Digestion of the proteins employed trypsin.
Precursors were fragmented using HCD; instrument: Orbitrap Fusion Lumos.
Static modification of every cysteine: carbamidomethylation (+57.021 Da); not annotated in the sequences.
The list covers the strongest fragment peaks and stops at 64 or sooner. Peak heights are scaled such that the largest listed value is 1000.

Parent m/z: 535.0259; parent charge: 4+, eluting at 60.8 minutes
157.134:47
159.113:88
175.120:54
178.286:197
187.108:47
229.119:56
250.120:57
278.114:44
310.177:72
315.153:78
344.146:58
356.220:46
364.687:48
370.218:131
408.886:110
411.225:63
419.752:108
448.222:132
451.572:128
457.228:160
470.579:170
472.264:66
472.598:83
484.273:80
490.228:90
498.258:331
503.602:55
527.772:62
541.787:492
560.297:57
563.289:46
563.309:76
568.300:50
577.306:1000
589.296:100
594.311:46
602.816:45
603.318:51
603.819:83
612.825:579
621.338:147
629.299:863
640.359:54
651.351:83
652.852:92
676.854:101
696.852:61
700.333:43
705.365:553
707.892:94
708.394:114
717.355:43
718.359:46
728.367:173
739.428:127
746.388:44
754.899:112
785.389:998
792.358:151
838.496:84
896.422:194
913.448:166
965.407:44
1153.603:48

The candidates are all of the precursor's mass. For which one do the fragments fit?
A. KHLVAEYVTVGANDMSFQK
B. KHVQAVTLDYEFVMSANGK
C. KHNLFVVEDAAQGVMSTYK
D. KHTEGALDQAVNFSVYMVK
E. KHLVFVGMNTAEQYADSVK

KHNLFVVEDAAQGVMSTYK, listed as C. Counting the matched b and y ions gives 0 for A, 0 for B, 27 for C, 0 for D and 1 for E.

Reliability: 99%
Interpreted peaks: int(VE) = 229.119, y2 = 310.177, y5^2 = 315.153, int(VED) = 344.146, y6^2 = 364.687, b6^2 = 370.218, b11^3 = 408.886, y3 = 411.225, b7^2 = 419.752, y8-H2O^2 = 448.222, b12^3 = 451.572, y8^2 = 457.228, b13^3 = 470.579, b8^2 = 484.273, y4 = 498.258, b14^3 = 503.602, b9^2 = 541.787, b10-H2O^2 = 568.300, b10^2 = 577.306, b11-H2O^2 = 603.819, b11^2 = 612.825, y5 = 629.299, b5 = 640.359, b12^2 = 676.854, b13-NH3^2 = 696.852, b13^2 = 705.365, y6 = 728.367, b6 = 739.428, b14-NH3^2 = 746.388, b14^2 = 754.899, y7 = 785.389, b7 = 838.496, y8-NH3 = 896.422, y8 = 913.448, b10 = 1153.603